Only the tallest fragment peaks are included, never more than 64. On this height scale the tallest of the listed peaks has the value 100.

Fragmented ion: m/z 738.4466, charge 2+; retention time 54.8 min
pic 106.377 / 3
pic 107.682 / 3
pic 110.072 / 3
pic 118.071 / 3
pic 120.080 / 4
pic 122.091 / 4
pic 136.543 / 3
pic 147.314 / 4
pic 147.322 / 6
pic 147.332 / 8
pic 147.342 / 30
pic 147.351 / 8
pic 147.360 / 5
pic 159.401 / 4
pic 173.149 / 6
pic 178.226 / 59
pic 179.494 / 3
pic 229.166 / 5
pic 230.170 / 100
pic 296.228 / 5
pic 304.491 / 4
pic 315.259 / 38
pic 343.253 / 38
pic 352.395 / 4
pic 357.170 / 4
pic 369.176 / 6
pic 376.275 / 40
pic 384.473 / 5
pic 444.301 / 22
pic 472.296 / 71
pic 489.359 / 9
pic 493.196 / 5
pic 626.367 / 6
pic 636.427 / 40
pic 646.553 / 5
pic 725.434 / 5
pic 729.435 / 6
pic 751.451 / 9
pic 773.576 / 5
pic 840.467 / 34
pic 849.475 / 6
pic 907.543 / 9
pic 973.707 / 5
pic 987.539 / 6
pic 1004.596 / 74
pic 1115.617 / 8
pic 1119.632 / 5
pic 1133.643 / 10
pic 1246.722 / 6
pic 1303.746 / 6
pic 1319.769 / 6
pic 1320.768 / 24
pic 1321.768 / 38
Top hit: (+229.16)-IEPGVN(+0.98)FLK(+229.16)
Reliability: almost certain
Formula: C64[13C]8H116N12[15N]2O18
Monoisotopic mass: 1474.8801 Da
Error: -1.0 ppm
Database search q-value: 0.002
What each peak is: 120.08 -> F immonium | 230.17 -> whole tag | 315.26 -> a(1) | 343.25 -> b(1) | 369.18 -> internal PGVN(+0.98) | 376.28 -> y(1) | 444.30 -> a(2) | 472.30 -> b(2) | 489.36 -> y(2) | 626.37 -> b(4) | 636.43 -> y(3) | 725.43 -> b(5) | 729.44 -> p-H2O++ | 751.45 -> y(4) | 840.47 -> b(6) | 907.54 -> y(6) | 987.54 -> b(7) | 1004.60 -> y(7) | 1115.62 -> y(8)-H2O | 1133.64 -> y(8)

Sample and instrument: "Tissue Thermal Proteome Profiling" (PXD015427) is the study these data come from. Species sampled: Rattus norvegicus. The peptides result from digestion with trypsin. Instrument: Q Exactive (fragmentation by HCD).